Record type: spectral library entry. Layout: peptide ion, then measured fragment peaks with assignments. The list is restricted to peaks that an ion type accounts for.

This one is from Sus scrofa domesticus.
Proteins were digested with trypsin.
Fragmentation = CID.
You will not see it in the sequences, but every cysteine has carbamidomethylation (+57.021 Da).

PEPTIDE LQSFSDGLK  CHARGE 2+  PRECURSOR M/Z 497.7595
86.095/1.00 = immonium L/I
753.373/0.56 = y7
242.148/0.23 = b2
225.120/0.15 = b2-NH3
317.215/0.14 = y3
519.273/0.11 = y5
147.111/0.10 = y1
432.218/0.10 = y8-H2O²⁺
666.343/0.08 = y6
120.078/0.07 = immonium F
489.252/0.06 = precursor-NH3²⁺
649.317/0.05 = y6-NH3
488.757/0.05 = precursor-H2O²⁺
864.410/0.05 = y8-NH3
84.079/0.05 = immonium K-NH3
87.097/0.05 = immonium L/I 13C
129.100/0.05 = y1-H2O
432.711/0.04 = y8-NH3²⁺
130.085/0.04 = y1-NH3
881.430/0.04 = y8
329.179/0.03 = b3
214.151/0.03 = a2
260.085/0.02 = internal-SDG
84.042/0.02 = immonium Q-NH3
260.196/0.02 = y2
235.105/0.02 = internal-SF
207.112/0.02 = internal-SF-CO
Confidence: very high

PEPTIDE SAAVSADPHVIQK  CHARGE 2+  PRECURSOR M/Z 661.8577
230.112/1.00 = b3
159.075/0.62 = b2
994.531/0.42 = y9
721.434/0.41 = y6
131.080/0.25 = a2
301.186/0.24 = a4
329.181/0.22 = b4
388.254/0.21 = y3
147.111/0.15 = y1
72.080/0.15 = immonium V
258.146/0.11 = y2-NH3
836.461/0.11 = y7
582.822/0.11 = y11²⁺
907.500/0.11 = y8
547.302/0.11 = y10²⁺
497.769/0.09 = y9²⁺
416.214/0.09 = b5
235.117/0.08 = internal-PH
935.454/0.08 = b10
487.325/0.08 = y4
602.279/0.07 = b7
242.147/0.06 = internal-IQ
361.217/0.06 = y6²⁺
1093.599/0.06 = y10
275.173/0.06 = y2
274.101/0.06 = internal-SAD
447.269/0.05 = internal-PHVI
373.173/0.05 = internal-VSAD
334.187/0.04 = internal-PHV
84.080/0.04 = immonium K-NH3
398.203/0.04 = b5-H2O
1048.538/0.04 = b11
487.248/0.04 = b6
86.096/0.04 = immonium L/I
60.044/0.03 = a1
311.169/0.03 = b4-H2O
652.849/0.03 = precursor-H2O²⁺
624.377/0.03 = y5
1176.598/0.03 = b12
101.070/0.02 = immonium Q
Confidence: very high

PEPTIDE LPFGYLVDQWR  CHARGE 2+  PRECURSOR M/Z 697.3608
70.063/1.00 = immonium P
183.147/0.55 = a2
86.095/0.51 = immonium L/I
641.327/0.43 = y10²⁺ 13C
640.821/0.41 = y10²⁺
1036.514/0.35 = y8
489.259/0.30 = y3
816.430/0.30 = y6
302.149/0.29 = internal-PFG
211.142/0.29 = b2
604.279/0.29 = y4
136.073/0.26 = immonium Y
120.079/0.24 = immonium F
245.128/0.23 = internal-PF
1183.579/0.19 = y9
217.131/0.18 = internal-PF-CO
703.348/0.17 = y5
550.296/0.16 = a5
905.474/0.15 = b8
358.213/0.12 = b3
415.235/0.12 = b4
979.500/0.10 = y7
1280.636/0.09 = y10
72.078/0.09 = immonium V
84.044/0.08 = immonium Q-NH3
578.294/0.08 = b5
Confidence: very high

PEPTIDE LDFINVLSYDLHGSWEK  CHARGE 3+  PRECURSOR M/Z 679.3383
86.095/1.00 = immonium L/I
120.080/0.82 = immonium F
774.381/0.47 = y13²⁺
376.188/0.36 = b3
229.119/0.33 = b2
201.123/0.28 = a2
668.329/0.24 = y11²⁺ 13C
667.825/0.24 = y11²⁺
233.164/0.19 = internal-FI-CO
186.123/0.19 = internal-NV-CO
830.925/0.17 = y14²⁺
327.206/0.16 = internal-INV
214.120/0.16 = internal-NV
904.457/0.16 = y15²⁺
611.782/0.15 = y10²⁺ 13C
611.284/0.13 = y10²⁺
228.137/0.12 = internal-IN
962.473/0.11 = y16²⁺ 13C
375.203/0.11 = internal-FIN
717.358/0.11 = y12²⁺
606.294/0.10 = y5
1334.639/0.09 = y11
1221.555/0.09 = y10
702.384/0.08 = b6
961.971/0.08 = y16²⁺
971.455/0.08 = y8
261.160/0.07 = internal-FI
428.719/0.07 = y7²⁺
72.080/0.06 = immonium V
461.274/0.06 = a4
263.102/0.06 = internal-DF
129.102/0.06 = y1-H2O
235.108/0.05 = internal-DF-CO
84.081/0.05 = immonium K-NH3
743.354/0.05 = y6
489.276/0.05 = b4
1134.527/0.04 = y9
147.112/0.04 = y1
Confidence: very high